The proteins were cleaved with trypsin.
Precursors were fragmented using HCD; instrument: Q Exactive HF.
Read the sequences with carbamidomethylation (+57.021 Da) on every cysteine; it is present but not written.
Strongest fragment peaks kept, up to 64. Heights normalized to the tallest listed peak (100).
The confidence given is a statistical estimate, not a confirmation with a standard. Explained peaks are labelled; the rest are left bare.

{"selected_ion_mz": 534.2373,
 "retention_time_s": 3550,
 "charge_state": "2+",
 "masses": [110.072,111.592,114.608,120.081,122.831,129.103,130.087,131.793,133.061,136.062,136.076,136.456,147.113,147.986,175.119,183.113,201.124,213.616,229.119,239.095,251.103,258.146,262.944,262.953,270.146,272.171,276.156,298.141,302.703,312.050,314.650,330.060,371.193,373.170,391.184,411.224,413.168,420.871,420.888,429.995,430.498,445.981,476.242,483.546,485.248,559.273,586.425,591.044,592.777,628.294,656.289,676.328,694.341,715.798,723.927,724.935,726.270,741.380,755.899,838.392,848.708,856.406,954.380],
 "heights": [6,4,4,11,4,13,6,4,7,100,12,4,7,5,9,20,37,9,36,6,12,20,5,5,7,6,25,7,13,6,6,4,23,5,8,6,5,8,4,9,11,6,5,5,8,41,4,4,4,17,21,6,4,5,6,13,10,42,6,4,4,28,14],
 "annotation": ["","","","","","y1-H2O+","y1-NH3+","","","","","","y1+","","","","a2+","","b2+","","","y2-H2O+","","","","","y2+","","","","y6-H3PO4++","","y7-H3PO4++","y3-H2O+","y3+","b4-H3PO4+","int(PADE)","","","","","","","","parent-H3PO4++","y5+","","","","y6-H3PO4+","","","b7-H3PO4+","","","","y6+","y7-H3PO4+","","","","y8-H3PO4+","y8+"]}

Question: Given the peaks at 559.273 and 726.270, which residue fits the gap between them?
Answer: Gap 166.997: serine (S) with phosphorylation, residue mass 166.998.

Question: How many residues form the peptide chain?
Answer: Residues: 9.

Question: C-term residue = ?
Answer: Lysine [K].

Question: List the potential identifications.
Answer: LDLS(+79.97)PADEK (near certain, 99%)

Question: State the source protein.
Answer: Neurofilament medium polypeptide (NEFM, P07197), residues 834 to 842.